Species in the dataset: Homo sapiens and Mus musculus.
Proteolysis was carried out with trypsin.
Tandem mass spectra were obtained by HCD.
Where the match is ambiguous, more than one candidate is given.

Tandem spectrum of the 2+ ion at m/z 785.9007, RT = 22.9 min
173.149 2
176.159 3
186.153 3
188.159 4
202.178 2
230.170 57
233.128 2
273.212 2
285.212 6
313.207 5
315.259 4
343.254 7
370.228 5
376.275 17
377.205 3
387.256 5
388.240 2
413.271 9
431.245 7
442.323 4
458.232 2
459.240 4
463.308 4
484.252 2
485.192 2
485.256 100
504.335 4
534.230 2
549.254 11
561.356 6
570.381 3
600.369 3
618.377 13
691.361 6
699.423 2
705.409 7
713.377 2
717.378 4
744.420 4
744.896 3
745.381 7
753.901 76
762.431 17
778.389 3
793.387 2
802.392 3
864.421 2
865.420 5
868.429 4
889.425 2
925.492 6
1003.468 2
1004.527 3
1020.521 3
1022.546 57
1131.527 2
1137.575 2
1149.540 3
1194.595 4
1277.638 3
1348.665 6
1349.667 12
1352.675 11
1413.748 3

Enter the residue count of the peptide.
It has 11 residues.

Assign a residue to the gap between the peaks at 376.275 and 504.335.
A difference of 128.060 is observed; it matches glutamine (Q), residue mass 128.059.

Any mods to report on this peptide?
Yes - a TMT 6/10/11-plex tag on the N-terminus, oxidation on M1 and a TMT 6/10/11-plex tag on K11.

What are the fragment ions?
tag ion	230.170
b2-64	370.228
y1	376.275
b1	377.205
b3-64	485.256
y2	504.335
b3	549.254
y3	561.356
y4-18	600.369
y4	618.377
y5	705.409
y6-18	744.420
prec-64^2+	753.901
y6	762.431
b6-64	802.392
b7-64	889.425
y7	925.492
b9-64	1003.468
y8-18	1004.527
y8	1022.546
b10-64	1131.527
y9	1137.575
y10	1194.595

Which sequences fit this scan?
[TMT6plex]-M[Oxidation]GDPYGSGGQK[TMT6plex], probability 0.99

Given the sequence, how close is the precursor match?
The calculated m/z comes out at 785.9004, for an error of +0.4 ppm.

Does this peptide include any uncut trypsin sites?
Zero missed sites.

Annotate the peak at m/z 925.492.
m/z: 925.492 | Ion: y7 | Description: the last 7 residues (YGSGGQK), charge 1+